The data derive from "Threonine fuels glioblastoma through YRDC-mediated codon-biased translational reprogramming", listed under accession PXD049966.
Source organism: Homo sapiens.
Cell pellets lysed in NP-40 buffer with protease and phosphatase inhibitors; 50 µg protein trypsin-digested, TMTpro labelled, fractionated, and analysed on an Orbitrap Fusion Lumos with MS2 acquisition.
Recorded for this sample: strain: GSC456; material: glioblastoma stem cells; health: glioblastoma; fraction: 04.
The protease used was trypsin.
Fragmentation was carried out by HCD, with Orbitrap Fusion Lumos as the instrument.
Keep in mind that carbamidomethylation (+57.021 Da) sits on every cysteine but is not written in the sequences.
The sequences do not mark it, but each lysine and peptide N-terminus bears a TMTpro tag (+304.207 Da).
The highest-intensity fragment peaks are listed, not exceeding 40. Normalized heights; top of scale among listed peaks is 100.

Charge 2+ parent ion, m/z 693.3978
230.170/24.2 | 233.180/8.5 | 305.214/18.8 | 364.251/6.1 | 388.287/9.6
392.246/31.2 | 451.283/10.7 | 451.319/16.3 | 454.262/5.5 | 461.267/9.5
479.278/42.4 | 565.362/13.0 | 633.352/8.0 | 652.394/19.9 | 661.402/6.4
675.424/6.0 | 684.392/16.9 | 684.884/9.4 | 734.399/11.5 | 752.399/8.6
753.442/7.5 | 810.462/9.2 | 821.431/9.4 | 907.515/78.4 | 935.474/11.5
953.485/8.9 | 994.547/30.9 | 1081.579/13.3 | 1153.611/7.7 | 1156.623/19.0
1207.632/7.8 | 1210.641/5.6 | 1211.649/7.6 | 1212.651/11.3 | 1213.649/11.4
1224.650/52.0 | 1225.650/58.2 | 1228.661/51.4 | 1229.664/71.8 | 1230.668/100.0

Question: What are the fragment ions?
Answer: {"305.214": "tag ion", "364.251": "a1", "392.246": "b1", "451.283": "a2", "451.319": "y1", "454.262": "y6++", "461.267": "b2-H2O", "479.278": "b2", "565.362": "y2", "633.352": "b4", "652.394": "y3", "684.392": "parent-H2O++", "684.884": "parent-NH3++", "734.399": "b5", "753.442": "y4", "810.462": "y5", "821.431": "b6", "907.515": "y6", "935.474": "b7", "994.547": "y7"}

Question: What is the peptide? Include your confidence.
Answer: SSPGTSNK (secure)

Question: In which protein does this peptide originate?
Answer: Ras GTPase-activating protein 1 (RASA1, P20936), residues 581 to 588.

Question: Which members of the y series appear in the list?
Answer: y1, y2, y3, y4, y5, y6 and y7.

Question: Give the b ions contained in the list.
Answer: b1, b2, b4, b5, b6 and b7.

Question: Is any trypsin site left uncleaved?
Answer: None.